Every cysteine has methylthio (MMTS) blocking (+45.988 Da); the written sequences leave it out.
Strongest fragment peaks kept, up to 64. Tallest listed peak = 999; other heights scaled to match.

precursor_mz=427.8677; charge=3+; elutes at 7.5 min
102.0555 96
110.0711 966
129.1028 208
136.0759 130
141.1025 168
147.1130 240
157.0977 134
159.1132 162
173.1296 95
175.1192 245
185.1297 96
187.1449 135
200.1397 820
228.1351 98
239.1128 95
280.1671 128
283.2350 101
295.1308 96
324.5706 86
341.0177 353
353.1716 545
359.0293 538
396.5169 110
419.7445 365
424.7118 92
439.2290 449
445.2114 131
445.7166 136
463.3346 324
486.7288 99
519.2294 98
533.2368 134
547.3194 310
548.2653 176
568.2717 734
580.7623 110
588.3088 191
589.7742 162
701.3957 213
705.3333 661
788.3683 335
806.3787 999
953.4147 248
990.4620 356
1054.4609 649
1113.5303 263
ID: NLTM(ox)THETYR - 99%
Theoretical neutral mass: 1280.5819 Da
Precursor error: -0.5 ppm
Matched intensity: 58%
Assigned peaks:
175.12	y(1)
439.23	y(3)
568.27	y(4)
705.33	y(5)
353.17	y(5)^2
806.38	y(6)
953.41	y(7)
1054.46	y(8)
228.14	b(2)
788.37	y(6)-H2O
990.46	y(8)-CH4SO
200.14	a(2)
239.11	int(TH)
102.06	immonium E
110.07	immonium H
136.08	immonium Y

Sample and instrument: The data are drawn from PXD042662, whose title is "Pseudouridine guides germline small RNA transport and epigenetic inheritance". The material is from Arabidopsis thaliana. The sample: extract: anti-GFP immunoprecipitation. The digest was prepared with trypsin. Data acquired on Orbitrap Exploris 480.